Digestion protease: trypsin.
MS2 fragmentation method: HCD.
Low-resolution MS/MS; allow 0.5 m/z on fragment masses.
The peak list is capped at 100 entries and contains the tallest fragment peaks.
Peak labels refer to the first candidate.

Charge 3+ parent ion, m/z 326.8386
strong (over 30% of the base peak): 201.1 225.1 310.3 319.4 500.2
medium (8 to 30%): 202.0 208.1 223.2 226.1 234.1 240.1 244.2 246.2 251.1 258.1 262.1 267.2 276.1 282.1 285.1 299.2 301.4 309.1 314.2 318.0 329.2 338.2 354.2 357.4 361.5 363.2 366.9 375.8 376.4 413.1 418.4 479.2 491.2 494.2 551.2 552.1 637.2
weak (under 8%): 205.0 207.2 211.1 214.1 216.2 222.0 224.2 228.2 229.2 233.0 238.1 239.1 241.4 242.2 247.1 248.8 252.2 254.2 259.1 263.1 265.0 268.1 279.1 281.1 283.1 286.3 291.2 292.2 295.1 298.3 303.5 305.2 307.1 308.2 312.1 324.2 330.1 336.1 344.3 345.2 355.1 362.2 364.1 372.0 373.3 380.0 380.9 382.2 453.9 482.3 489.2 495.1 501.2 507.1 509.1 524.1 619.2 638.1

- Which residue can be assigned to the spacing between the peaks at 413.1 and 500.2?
  Subtraction gives 87.1, which matches the residue mass of serine (S) (87.0).

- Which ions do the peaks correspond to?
  a2 (201.1), y5(2+) (319.4), y5-H2O(2+) (310.3), y4 (500.2), b4 (479.2), y6(2+) (375.8), b4(2+) (240.1), y5 (637.2), a3 (314.2), y2-H2O (258.1), y2 (276.1), y3 (413.1), y5+i (638.1), y4+i (501.2)

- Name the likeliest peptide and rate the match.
  * DIIHSHEK | strong

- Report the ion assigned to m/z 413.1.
  m/z 413.1 is identified as y3, representing the last 3 residues (HEK), charge 1+.